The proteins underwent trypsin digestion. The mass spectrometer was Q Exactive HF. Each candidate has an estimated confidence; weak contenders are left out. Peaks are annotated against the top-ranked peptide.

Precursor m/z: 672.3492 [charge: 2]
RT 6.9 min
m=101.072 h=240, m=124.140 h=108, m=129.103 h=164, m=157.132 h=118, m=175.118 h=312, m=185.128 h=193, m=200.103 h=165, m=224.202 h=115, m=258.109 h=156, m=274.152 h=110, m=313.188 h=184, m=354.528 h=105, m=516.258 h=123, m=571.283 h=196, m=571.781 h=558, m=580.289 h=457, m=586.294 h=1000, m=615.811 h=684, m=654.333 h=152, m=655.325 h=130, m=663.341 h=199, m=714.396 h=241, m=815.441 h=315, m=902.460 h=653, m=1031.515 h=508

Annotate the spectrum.
586.294 is y5, 615.811 is y11 2+, 902.460 is y8, 571.781 is y10-NH3 2+, 1031.515 is y9, 580.289 is y10 2+, 815.441 is y7, 175.118 is y1, 714.396 is y6, 101.072 is imm(Q), 663.341 is parent-H2O 2+, 571.283 is y10-H2O 2+, 185.128 is b2, 313.188 is b3, 200.103 is internal AQ, 258.109 is internal QE, 516.258 is y9 2+, 157.132 is a2

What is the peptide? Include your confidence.
LAQESTKPDAQR
Match probability: 0.99

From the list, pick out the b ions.
b2 and b3.

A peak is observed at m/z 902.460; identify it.
The ion at m/z 902.460 is y8, corresponding to the last 8 residues (STKPDAQR), charge 1+.

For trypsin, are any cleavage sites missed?
It has none.

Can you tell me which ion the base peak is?
The peak at m/z 586.294 is the ion y5, which here means the last 5 residues (PDAQR), charge 1+.